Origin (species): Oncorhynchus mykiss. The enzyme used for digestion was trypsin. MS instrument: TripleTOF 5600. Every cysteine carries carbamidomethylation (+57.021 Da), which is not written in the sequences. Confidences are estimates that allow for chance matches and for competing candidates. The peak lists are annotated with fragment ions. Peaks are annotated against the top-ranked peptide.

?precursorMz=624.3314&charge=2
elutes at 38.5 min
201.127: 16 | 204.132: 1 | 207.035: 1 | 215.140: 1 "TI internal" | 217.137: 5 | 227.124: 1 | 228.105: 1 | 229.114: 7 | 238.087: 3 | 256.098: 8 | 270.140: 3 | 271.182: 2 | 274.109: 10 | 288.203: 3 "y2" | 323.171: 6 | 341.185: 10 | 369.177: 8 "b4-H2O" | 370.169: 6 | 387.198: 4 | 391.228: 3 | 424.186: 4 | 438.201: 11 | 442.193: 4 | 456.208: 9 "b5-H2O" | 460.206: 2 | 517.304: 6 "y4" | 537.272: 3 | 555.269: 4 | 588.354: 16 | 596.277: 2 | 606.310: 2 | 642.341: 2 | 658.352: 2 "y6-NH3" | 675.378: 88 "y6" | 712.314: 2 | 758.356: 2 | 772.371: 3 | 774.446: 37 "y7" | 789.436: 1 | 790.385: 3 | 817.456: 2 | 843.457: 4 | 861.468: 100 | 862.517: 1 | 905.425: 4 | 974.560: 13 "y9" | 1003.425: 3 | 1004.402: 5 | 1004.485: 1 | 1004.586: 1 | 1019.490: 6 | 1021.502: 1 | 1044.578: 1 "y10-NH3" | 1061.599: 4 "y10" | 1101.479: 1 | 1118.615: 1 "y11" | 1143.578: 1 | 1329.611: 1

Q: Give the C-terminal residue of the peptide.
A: Arginine, written R.

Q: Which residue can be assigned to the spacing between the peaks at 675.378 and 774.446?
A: They sit 99.068 apart, and that matches valine (V) (residue mass 99.068).

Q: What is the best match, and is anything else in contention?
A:
- EGSLSVSAQTIR, 99%

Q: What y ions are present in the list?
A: y2, y4, y6, y7, y9, y10 and y11.

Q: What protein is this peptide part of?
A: DnaJ homolog subfamily B member 9 (GSONMT00026680001, A0A060X3H7), residues 213 to 224 (not unique: other genes encoding it, 1).

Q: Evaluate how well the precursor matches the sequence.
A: That is an error of -2.8 ppm, since the calculated m/z is 624.3331.